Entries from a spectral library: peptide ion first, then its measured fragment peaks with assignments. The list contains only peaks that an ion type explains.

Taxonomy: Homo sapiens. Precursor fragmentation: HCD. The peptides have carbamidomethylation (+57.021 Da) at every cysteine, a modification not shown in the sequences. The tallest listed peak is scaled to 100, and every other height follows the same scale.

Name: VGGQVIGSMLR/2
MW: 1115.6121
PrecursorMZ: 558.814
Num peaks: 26
115.051 4 internal GG
129.103 8 a2
157.097 15 b2
158.093 6 y1-17
175.119 15 y1
186.088 19 internal GQ
214.119 5 b3
243.109 25 internal GGQ
271.177 4 y2-17
285.156 5 internal GQV
314.183 9 a4
325.151 8 b4-17
342.178 30 b4
413.253 6 a5
419.242 3 y3
424.220 4 b5-17
441.247 7 b5
506.277 8 y4
545.289 3 y5-18
546.275 4 y5-17
563.298 86 y5
659.361 4 y6-17
676.382 100 y6
775.451 52 y7
960.532 8 y9
1017.555 17 y10
How sure: 99%

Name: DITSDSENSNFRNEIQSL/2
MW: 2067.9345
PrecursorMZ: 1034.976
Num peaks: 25
132.102 25 y1
198.088 19 internal QS-18
201.123 100 a2
203.066 8 internal SD
216.098 16 internal QS
219.134 10 y2
229.118 32 b2
242.149 18 internal IQ
244.093 12 internal EN
286.103 16 internal TSD-18
304.114 13 internal TSD
312.154 32 b3-18
329.182 69 y3-18
330.161 27 b3
347.193 12 y3
357.176 8 internal NEI
399.188 10 b4-18
514.216 10 b5-18
859.463 23 y7
1006.529 15 y8
1120.583 12 y9
1207.607 15 y10
1321.651 12 y11
1609.667 15 b14
1722.748 9 b15
How sure: 99%